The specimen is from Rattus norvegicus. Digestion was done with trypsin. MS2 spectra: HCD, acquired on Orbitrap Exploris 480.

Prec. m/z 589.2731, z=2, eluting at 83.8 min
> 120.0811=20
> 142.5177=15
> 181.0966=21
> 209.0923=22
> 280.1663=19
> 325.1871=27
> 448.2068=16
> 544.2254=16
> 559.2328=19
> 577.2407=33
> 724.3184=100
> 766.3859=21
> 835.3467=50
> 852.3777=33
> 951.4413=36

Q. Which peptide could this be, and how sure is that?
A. EPVQFEDGEK
Conf.: 99%

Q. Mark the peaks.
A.
- 448.2068: y4+
- 724.3184: y6+
- 852.3777: y7+
- 951.4413: y8+
- 559.2328: y5-H2O+
- 835.3467: y7-NH3+
- 209.0923: b2-H2O+
- 325.1871: internal PVQ
- 120.0811: Imm-F